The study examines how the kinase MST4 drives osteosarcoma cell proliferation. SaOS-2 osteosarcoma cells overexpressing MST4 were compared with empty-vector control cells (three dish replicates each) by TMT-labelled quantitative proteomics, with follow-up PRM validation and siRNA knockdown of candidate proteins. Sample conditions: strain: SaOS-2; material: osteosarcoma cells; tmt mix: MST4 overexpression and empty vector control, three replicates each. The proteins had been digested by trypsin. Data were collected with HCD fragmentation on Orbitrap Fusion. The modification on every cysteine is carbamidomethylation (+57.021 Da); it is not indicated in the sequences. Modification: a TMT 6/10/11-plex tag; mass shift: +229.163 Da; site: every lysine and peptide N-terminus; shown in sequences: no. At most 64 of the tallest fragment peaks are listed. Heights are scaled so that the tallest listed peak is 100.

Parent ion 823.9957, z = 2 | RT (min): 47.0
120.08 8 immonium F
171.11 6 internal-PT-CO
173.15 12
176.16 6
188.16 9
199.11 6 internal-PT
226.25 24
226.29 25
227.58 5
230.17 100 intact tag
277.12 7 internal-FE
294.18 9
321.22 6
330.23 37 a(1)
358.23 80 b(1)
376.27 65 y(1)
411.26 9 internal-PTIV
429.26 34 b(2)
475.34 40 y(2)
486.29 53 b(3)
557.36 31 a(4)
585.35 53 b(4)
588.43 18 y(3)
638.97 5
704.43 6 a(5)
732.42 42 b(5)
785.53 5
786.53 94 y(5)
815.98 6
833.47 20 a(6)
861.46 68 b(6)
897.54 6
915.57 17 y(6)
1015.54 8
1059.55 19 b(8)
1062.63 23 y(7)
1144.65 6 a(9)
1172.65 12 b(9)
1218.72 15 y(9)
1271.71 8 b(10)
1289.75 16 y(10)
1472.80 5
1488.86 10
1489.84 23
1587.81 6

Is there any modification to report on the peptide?
No modification to report.

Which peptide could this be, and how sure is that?
QAGVFEPTIVK
Est. probability: 0.99

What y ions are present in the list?
y1, y2, y3, y5, y6, y7, y9 and y10.

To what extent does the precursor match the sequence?
Theoretical m/z = 823.9977, thus error = -2.5 ppm.